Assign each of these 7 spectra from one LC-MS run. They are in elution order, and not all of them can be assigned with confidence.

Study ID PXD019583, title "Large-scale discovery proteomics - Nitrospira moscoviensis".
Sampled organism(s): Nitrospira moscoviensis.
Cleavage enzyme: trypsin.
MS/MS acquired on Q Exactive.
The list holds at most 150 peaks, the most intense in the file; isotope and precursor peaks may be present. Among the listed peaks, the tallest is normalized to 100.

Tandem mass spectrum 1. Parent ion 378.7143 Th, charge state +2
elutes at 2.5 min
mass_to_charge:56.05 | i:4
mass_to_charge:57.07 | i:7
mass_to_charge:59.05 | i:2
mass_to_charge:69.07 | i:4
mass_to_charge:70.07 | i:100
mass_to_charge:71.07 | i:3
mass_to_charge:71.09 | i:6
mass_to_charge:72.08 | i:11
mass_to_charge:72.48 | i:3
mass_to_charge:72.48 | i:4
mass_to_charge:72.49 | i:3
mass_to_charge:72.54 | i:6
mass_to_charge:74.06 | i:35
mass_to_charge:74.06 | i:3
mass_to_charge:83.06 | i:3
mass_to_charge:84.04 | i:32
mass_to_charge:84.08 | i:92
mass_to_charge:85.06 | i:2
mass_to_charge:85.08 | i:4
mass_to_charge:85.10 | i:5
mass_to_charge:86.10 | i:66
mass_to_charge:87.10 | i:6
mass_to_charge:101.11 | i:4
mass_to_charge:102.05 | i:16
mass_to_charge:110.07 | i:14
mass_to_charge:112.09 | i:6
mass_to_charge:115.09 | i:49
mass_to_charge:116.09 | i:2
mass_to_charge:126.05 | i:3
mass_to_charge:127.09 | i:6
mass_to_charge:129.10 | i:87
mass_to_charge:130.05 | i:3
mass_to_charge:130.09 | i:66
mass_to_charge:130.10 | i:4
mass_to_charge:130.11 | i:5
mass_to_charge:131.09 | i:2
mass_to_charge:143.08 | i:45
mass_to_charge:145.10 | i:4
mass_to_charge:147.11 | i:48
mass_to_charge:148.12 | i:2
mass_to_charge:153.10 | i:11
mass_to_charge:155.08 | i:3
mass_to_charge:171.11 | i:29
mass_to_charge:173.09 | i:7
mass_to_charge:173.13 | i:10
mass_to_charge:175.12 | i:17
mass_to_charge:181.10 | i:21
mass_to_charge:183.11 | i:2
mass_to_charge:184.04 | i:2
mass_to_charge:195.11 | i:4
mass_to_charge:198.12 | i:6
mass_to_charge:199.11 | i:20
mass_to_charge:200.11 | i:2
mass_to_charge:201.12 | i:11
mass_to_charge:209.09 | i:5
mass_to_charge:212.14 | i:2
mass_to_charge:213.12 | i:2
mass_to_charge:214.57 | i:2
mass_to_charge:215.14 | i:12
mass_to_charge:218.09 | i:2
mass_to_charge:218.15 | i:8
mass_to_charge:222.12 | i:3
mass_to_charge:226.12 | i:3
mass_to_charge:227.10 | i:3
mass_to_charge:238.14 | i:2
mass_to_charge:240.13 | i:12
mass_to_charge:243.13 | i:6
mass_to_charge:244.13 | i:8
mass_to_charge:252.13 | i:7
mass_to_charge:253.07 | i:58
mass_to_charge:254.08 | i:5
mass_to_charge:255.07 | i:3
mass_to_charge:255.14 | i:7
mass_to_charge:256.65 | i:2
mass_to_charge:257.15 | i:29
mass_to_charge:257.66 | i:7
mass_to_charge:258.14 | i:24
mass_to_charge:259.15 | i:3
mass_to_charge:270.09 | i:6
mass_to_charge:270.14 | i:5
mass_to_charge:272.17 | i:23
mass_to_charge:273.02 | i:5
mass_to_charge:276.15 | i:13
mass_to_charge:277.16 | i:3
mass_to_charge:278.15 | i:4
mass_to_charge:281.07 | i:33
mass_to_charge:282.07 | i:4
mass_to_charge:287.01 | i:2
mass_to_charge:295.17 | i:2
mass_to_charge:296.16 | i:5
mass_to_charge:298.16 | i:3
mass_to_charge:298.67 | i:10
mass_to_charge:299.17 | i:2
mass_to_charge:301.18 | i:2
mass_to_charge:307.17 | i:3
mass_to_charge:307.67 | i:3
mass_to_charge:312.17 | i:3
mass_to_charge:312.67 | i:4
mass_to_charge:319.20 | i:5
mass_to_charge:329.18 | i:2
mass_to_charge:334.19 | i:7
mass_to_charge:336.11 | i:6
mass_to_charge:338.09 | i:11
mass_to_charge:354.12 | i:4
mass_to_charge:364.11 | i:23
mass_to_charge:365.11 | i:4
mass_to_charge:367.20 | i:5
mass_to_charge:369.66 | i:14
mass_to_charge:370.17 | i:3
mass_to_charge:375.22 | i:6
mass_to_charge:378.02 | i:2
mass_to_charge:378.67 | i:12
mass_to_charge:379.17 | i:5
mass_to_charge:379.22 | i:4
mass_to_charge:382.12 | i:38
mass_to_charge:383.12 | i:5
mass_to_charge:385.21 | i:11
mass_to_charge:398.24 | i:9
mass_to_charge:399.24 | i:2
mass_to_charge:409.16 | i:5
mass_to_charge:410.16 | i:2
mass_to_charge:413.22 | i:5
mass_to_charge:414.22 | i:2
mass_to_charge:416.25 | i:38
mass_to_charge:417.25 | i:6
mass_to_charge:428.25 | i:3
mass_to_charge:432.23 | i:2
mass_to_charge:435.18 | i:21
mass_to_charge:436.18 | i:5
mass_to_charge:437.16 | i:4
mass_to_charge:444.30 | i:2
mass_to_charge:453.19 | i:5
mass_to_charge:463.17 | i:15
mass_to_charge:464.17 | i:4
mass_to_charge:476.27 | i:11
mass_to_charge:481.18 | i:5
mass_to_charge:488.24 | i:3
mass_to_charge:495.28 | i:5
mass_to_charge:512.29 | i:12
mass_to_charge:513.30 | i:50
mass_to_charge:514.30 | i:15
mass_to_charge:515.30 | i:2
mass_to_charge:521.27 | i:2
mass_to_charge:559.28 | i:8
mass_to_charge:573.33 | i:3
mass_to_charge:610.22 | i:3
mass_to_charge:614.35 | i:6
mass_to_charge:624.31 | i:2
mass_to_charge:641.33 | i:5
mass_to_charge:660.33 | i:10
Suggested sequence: AATPPTAK
How sure: 90%
Share of listed intensity explained: 47% | Residues whose order the peaks leave open: none
What each peak is: 70.07 -> imm P; 71.07 -> imm P 13C; 74.06 -> imm T; 84.08 -> imm K-NH3; 85.08 -> imm K-NH3 13C; 101.11 -> imm K; 115.09 -> a2+; 116.09 -> a2+ 13C; 129.10 -> y1-H2O+; 130.09 -> y1-NH3+; 131.09 -> y1-NH3+ 13C; 143.08 -> b2+; 147.11 -> y1+; 148.12 -> y1+ 13C; 201.12 -> y2-NH3+; 218.15 -> y2+; 226.12 -> b3-H2O+; 244.13 -> b3+; 252.13 -> internal-ATP-H2O; 257.15 -> y5++; 257.66 -> y5++ 13C; 270.14 -> internal-ATP; 278.15 -> internal-TPP-H2O; 296.16 -> internal-TPP; 298.67 -> y6-H2O++; 299.17 -> y6-H2O++ 13C; 301.18 -> y3-H2O+; 319.20 -> y3+; 334.19 -> y7-H2O++; 367.20 -> internal-ATPP; 398.24 -> y4-H2O+; 399.24 -> y4-H2O+ 13C; 416.25 -> y4+; 417.25 -> y4+ 13C; 495.28 -> y5-H2O+; 513.30 -> y5+; 514.30 -> y5+ 13C; 515.30 -> y5+ 13C2; 521.27 -> b6-H2O+; 614.35 -> y6+

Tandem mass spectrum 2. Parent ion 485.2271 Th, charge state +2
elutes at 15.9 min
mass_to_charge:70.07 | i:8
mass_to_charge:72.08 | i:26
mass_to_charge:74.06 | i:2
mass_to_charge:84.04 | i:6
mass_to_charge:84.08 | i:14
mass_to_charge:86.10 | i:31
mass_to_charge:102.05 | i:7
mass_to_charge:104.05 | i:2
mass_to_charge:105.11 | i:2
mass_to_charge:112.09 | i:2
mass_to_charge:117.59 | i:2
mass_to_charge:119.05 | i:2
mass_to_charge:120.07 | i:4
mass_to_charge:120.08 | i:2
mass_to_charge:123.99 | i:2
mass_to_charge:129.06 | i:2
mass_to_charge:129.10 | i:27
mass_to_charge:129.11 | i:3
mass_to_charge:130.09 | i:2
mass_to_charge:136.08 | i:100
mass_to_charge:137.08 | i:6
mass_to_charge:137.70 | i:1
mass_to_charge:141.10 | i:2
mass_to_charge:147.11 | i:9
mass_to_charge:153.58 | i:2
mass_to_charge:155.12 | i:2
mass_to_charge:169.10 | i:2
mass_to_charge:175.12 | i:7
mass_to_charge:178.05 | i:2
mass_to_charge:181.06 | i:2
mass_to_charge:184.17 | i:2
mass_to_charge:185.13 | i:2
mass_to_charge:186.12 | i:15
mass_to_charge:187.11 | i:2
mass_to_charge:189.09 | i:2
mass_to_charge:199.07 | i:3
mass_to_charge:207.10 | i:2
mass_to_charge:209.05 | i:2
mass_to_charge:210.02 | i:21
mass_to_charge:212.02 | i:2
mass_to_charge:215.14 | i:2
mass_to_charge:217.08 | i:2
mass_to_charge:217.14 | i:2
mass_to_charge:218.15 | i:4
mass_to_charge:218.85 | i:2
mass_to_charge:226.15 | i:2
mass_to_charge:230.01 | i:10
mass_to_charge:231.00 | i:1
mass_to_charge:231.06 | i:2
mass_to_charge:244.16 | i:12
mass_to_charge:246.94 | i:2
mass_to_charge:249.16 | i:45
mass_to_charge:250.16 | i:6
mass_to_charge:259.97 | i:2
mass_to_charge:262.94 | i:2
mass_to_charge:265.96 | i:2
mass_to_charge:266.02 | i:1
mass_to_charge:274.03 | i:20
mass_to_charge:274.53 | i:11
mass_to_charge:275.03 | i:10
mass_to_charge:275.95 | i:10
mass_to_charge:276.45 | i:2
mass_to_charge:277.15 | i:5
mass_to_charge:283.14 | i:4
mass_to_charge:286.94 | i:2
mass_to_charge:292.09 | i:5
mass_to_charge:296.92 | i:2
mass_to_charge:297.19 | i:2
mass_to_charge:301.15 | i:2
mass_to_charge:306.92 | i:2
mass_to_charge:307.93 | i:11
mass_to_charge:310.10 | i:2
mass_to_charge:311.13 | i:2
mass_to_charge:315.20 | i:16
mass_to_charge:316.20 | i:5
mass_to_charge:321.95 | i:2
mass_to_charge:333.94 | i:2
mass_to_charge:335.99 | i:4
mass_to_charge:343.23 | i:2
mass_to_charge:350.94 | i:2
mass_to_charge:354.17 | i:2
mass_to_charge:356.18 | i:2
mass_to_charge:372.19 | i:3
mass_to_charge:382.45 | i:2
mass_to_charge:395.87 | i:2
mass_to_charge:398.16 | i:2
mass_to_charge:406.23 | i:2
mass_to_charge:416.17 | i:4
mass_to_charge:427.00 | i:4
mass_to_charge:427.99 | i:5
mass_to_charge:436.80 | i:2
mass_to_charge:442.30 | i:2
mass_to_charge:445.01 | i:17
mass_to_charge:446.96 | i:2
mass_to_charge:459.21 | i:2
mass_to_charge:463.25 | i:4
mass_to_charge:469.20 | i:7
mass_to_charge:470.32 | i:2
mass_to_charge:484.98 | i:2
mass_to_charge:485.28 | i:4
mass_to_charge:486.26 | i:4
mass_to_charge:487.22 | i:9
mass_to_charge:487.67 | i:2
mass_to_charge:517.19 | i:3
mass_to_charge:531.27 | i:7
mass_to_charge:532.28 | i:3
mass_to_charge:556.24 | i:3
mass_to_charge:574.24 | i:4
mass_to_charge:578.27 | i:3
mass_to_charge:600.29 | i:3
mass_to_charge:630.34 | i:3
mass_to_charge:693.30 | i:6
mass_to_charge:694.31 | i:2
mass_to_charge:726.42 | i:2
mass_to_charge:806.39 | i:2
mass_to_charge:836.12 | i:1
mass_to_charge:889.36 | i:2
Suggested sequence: YLDDGKAST
How sure: 95%
Share of listed intensity explained: 37% | Residues whose order the peaks leave open: K6-A7
What each peak is: 74.06 -> imm T; 84.08 -> imm K-NH3; 86.10 -> imm L/I; 102.05 -> y1-H2O+; 120.07 -> y1+; 136.08 -> imm Y; 137.08 -> imm Y 13C; 189.09 -> y2-H2O+; 207.10 -> y2+; 249.16 -> a2+; 250.16 -> a2+ 13C; 277.15 -> b2+; 301.15 -> internal-DGK; 372.19 -> internal-DGKA; 406.23 -> y4+; 416.17 -> internal-DDGK; 463.25 -> y5+; 578.27 -> y6+; 693.30 -> y7+; 806.39 -> y8+

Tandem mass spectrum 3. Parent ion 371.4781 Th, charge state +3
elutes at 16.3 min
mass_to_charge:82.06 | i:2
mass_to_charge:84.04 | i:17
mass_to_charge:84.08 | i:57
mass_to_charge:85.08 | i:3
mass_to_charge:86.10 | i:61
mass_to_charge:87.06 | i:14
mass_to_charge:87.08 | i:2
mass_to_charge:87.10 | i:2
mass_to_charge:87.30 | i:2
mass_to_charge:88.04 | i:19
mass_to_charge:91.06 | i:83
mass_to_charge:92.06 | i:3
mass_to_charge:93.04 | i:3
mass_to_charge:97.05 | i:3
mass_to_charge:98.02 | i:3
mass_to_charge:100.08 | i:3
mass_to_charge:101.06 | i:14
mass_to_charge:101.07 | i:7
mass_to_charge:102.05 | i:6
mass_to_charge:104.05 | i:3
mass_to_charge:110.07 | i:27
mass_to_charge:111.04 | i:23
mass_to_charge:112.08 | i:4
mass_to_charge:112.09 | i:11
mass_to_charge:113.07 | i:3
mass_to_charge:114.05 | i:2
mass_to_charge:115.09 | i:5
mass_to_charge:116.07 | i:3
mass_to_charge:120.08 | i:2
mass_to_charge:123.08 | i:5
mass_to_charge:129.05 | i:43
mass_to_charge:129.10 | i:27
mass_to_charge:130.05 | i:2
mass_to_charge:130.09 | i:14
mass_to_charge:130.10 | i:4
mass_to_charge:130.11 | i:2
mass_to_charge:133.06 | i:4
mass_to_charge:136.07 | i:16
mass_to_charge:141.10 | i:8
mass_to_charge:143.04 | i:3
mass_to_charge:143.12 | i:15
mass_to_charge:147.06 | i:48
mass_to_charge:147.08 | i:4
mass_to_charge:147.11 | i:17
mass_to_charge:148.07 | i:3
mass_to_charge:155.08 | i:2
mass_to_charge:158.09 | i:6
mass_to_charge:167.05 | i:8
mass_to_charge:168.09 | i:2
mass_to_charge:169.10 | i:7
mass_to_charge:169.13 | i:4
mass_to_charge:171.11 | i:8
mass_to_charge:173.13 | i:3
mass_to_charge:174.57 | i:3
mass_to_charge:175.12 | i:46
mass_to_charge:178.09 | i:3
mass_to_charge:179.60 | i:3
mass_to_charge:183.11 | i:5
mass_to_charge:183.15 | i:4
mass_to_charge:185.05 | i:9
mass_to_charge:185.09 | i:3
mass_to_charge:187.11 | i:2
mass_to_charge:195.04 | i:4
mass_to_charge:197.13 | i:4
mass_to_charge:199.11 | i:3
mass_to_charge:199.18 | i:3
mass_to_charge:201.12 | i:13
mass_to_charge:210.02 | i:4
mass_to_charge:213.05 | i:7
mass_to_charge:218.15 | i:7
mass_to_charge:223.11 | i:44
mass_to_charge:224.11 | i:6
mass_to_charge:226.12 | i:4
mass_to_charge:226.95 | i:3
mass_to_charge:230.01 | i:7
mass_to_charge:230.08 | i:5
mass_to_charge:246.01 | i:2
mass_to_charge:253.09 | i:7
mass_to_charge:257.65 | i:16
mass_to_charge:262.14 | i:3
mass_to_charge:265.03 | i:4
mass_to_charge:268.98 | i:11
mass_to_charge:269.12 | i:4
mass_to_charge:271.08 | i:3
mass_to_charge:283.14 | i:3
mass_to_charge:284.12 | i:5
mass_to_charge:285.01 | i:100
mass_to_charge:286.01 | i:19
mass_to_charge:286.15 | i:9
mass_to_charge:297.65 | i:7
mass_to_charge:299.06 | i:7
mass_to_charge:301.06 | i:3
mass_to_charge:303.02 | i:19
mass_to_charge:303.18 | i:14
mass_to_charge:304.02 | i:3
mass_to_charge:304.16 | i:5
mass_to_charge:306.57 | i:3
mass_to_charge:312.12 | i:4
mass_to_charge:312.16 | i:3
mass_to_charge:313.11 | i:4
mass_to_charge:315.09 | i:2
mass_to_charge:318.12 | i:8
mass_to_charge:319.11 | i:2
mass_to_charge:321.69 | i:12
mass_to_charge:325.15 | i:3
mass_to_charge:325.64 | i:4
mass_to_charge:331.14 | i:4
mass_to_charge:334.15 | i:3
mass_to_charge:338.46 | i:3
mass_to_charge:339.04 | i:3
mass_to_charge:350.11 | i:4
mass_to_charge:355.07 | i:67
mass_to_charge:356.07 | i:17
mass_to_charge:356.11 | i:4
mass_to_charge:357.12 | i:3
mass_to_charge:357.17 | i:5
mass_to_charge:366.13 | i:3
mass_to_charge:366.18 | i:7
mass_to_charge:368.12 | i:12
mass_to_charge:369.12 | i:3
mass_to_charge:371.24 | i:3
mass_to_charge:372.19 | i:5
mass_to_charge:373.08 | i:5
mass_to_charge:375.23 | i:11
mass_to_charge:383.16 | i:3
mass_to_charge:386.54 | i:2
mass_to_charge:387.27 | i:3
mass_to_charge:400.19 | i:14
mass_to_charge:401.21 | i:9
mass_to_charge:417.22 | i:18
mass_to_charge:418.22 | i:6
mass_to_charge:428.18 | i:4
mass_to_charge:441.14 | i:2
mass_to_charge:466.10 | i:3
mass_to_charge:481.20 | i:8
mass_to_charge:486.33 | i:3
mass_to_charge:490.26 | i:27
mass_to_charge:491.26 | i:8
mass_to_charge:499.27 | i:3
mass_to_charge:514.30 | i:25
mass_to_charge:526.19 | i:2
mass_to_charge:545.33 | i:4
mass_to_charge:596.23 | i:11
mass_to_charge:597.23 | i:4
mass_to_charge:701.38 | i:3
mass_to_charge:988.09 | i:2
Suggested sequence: no reliable match

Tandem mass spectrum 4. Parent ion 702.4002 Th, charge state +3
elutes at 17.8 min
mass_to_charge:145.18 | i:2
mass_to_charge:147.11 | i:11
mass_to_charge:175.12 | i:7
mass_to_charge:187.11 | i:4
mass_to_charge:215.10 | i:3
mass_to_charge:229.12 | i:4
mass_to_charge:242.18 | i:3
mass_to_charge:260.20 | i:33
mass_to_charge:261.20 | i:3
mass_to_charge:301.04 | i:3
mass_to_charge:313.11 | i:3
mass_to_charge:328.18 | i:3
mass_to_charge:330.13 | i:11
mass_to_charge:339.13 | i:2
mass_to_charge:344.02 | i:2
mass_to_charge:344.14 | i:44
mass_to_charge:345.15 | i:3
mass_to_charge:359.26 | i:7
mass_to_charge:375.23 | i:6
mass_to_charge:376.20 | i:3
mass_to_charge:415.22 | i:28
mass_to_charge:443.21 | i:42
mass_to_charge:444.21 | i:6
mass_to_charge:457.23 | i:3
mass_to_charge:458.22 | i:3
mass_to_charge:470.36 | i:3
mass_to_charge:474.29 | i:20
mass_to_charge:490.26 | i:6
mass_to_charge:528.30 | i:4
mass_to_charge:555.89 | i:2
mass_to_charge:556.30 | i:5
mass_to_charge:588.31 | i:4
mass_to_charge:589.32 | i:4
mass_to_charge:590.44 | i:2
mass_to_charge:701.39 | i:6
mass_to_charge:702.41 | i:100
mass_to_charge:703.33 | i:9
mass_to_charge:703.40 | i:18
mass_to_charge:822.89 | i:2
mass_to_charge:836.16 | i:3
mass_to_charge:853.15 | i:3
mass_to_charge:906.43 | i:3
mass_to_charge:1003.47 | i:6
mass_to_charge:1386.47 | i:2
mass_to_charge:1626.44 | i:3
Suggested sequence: no confident match

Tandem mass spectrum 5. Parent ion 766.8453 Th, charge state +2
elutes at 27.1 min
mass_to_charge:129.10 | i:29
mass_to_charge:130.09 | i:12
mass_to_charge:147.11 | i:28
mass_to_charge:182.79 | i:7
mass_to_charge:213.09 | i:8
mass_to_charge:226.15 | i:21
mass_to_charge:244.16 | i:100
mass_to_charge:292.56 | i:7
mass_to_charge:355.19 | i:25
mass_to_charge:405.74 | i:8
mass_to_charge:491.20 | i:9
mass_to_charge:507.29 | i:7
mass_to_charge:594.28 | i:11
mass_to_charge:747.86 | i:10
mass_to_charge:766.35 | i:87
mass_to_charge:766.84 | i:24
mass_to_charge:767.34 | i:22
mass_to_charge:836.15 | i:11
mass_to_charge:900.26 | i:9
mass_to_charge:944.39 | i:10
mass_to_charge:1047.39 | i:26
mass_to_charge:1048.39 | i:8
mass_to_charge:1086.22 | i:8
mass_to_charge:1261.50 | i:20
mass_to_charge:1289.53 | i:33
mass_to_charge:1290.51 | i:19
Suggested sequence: MVDDRGDEEIEPK
How sure: 90%
Share of listed intensity explained: 46% | Residues whose order the peaks leave open: M1-D3, D4-E11
What each peak is: 129.10 -> y1-H2O+; 130.09 -> y1-NH3+; 147.11 -> y1+; 226.15 -> y2-H2O+; 244.16 -> y2+; 355.19 -> y3-H2O+; 594.28 -> y10++; 1289.53 -> b11+

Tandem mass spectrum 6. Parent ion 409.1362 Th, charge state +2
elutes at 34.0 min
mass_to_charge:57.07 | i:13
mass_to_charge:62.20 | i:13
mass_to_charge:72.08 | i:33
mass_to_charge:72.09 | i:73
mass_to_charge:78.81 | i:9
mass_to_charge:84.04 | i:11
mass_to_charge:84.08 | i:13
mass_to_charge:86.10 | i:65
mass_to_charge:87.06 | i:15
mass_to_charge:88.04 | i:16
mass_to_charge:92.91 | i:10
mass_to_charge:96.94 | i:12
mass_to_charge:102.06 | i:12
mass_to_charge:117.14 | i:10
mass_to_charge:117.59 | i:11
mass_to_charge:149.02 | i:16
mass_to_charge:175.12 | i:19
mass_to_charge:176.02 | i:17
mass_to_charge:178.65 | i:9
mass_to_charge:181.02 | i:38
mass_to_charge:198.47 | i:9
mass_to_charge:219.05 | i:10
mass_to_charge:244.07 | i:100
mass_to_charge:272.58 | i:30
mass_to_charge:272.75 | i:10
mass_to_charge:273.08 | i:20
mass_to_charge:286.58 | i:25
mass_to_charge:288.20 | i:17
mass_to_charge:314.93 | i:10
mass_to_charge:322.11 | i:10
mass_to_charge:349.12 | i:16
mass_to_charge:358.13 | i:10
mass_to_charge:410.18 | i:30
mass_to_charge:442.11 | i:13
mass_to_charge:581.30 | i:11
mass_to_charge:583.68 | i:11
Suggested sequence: no reliable match

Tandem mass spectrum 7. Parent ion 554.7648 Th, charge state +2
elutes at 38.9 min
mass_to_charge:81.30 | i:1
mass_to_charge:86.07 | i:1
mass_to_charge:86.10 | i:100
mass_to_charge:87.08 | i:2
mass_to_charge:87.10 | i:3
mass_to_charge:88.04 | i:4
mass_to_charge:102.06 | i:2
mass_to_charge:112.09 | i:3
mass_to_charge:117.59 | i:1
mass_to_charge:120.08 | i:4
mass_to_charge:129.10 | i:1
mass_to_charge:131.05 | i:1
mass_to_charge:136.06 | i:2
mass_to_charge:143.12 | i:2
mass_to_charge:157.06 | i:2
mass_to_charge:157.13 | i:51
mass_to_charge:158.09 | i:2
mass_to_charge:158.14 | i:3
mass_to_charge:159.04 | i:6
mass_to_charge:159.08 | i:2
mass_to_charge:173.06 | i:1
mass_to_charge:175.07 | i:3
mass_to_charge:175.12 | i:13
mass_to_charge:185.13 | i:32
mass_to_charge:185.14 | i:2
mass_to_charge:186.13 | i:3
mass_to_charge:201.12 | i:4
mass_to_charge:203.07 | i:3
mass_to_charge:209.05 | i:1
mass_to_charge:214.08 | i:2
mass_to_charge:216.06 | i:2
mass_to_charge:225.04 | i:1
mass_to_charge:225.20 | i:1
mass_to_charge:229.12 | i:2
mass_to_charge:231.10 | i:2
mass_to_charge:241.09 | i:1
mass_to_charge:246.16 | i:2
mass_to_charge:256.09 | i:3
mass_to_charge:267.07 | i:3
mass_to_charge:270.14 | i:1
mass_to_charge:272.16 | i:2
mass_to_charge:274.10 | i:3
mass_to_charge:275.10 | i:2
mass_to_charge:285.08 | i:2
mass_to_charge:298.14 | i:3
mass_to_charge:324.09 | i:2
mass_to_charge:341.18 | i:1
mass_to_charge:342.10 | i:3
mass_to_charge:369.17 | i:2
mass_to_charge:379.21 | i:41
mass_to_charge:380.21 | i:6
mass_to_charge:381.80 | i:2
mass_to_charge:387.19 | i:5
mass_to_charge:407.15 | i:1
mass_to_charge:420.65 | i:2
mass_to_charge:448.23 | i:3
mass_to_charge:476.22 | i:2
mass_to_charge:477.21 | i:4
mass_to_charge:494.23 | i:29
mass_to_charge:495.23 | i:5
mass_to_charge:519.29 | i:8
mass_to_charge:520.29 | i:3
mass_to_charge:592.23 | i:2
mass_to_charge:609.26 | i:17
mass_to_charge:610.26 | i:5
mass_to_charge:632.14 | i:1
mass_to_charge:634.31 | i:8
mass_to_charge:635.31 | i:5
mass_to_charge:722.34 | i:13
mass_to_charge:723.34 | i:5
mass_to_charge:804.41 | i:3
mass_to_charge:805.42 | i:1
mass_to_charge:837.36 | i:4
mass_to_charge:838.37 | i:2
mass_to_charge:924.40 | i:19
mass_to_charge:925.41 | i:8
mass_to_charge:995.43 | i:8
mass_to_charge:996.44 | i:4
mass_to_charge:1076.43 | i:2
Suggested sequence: unassigned